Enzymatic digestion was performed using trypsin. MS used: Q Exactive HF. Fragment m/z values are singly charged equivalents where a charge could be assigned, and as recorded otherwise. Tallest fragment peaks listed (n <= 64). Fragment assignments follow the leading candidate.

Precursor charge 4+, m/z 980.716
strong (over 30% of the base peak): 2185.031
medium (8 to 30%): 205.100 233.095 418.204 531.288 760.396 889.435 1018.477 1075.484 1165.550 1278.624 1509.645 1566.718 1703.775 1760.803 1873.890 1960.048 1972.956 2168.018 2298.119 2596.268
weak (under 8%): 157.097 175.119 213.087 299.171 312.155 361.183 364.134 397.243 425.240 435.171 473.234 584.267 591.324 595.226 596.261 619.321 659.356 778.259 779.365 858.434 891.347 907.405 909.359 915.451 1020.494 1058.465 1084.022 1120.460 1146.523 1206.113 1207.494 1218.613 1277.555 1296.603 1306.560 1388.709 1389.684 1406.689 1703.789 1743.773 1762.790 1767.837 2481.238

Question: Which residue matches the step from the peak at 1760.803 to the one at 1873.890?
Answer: The residue mass of leucine or isoleucine (L/I) is 113.084, which matches the gap of 113.087.

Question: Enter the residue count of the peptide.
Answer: The peptide has 36 residues.

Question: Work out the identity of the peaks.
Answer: [(175.119, "y(1) +R"), (361.183, "y(3) +GE"), (418.204, "y(4) +G"), (531.288, "y(5) +I"), (760.396, "y(7) +TQ"), (889.435, "y(8) +E"), (1018.477, "y(9) +E"), (1165.550, "y(10) +F"), (1278.624, "y(11) +L"), (1406.689, "y(12) +Q"), (1566.718, "y(13) +C(+57.02)"), (1703.775, "y(14) +H"), (1760.803, "y(15) +G"), (1873.890, "y(16) +L"), (1972.956, "y(17) +V"), (2185.031, "y(19) +PD"), (2298.119, "y(20) +I"), (1206.113, "y(21)++ +L"), (2596.268, "y(23) +NA"), (233.095, "b(2) +TM"), (364.134, "b(3) +M"), (435.171, "b(4) +A"), (909.359, "b(9)"), (1509.645, "b(15)"), (1743.773, "y(15)-NH3"), (2168.018, "y(19)-NH3"), (1084.022, "y(19)-H2O++"), (778.259, "b(8)-H2O"), (891.347, "b(9)-H2O"), (1120.460, "b(11)-H2O"), (1207.494, "b(12)-H2O"), (1306.560, "b(13)-H2O"), (205.100, "a(2)"), (213.087, "PD internal"), (299.171, "NAL internal"), (312.155, "PDV internal"), (425.240, "IPDV internal"), (619.321, "PDVLGH internal")]

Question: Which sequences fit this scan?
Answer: TMMAC(+57.02)GGSIQTSVNALIPDVLGHC(+57.02)QLFEETQIGGER
Posterior probability: 99%

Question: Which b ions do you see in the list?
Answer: b2, b3, b4, b9 and b15.

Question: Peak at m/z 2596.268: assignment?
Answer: Assignment for m/z 2596.268: y(23), i.e. the last 23 residues (NALIPDVLGHCQLFEETQIGGER), charge 1+.

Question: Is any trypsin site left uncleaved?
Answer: Missed cleavages: none.

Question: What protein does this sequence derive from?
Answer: T-complex protein 1 subunit eta (Cct7, A0A8C2LPX1), residues 322 to 357 (not unique: other genes encoding it, 1).